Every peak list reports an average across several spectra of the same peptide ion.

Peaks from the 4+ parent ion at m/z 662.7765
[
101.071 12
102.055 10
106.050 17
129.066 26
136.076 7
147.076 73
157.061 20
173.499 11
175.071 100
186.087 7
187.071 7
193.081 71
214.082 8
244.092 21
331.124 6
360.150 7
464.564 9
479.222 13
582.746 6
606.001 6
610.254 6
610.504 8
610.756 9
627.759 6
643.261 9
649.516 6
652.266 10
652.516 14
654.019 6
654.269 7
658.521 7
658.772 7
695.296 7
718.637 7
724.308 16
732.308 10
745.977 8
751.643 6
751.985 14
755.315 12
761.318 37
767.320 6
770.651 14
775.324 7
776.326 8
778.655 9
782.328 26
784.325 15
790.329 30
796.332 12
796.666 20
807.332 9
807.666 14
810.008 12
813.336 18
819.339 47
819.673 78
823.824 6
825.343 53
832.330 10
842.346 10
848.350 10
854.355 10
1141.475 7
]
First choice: SSSSGQHGSGLGESSGFGHHESSSGQSS
Reliability: probable
Modified residues: none; Calculated monoisotopic mass: 2647.0767 Da; Source protein: Hornerin (HRNR, Q86YZ3); Residues the ladder does not order: G5-L11, G12-S15, G16-F17, G18-Q26
Fragment annotation:
101.071,Imm-Q
102.055,Imm-E
106.050,y1
147.076,a2
157.061,b2-H2O
175.071,b2
186.087,int GQ
187.071,int GE
193.081,y2
244.092,b3-H2O
331.124,b4-H2O
360.150,y4-H2O
643.261,y13-H2O++
652.266,y13++
658.521,precursor-NH3++++
658.772,precursor-NH3++++ 13C
767.320,y24+++
775.324,b17++
796.332,y25+++
796.666,y25+++ 13C
819.339,b26+++
819.673,b26+++ 13C
823.824,y17-NH3++
825.343,y26+++
832.330,y17++
848.350,b27+++
854.355,y27+++
1141.475,y24-H2O++

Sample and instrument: The sample was taken from Homo sapiens. These are HCD spectra.